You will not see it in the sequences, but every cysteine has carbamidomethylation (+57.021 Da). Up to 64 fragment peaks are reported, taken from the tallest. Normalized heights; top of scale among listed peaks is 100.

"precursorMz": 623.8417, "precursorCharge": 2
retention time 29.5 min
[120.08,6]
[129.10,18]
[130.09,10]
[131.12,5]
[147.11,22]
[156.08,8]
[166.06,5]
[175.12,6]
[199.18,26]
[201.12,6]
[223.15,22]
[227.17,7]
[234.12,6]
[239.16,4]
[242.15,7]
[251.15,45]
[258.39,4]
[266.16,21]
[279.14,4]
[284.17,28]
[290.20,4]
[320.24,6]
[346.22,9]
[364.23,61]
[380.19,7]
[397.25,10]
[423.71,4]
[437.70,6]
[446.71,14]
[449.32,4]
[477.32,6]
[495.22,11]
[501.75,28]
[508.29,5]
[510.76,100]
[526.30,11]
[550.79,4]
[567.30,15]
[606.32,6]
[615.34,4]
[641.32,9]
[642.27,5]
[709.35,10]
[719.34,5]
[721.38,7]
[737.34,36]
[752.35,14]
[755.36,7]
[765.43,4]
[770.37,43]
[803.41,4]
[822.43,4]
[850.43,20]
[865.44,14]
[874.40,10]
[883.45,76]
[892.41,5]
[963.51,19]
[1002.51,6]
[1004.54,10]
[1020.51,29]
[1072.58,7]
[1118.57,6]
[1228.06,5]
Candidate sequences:
- LLHLEDELHK [99%]
Mods: none; Formula: C56H91N15O17; Calculated mass: 1245.6717 Da; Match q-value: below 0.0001; Source protein: Chaperone protein ClpB (clpB, A5FED1); Position in protein: 557-566; Taxon: Flavobacterium johnsoniae; Residues whose order the peaks leave open: none
Peak annotations: y1 at 147.11; y2 at 284.17; y3 at 397.25; y4 at 526.30; y5 at 641.32; y6 at 770.37; y7 at 883.45; y8 at 1020.51; y8++ at 510.76; y9++ at 567.30; b2 at 227.17; b3 at 364.23; b4 at 477.32; b6 at 721.38; b7 at 850.43; b8 at 963.51; b9++ at 550.79; y1-H2O at 129.10; y1-NH3 at 130.09; y2-H2O at 266.16; y4-H2O at 508.29; y6-H2O at 752.35; y7-H2O at 865.44; y8-H2O++ at 501.75; b3-H2O at 346.22; a2 at 199.18; a4 at 449.32; a7 at 822.43; internal LH-CO at 223.15; internal LH at 251.15; internal HLE at 380.19; internal HLED at 495.22

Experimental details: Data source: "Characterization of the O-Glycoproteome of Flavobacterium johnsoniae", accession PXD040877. In terms of species, the sample is from Flavobacterium johnsoniae UW101. Digestion of the proteins employed trypsin. The mass spectrometer was Orbitrap Fusion Lumos.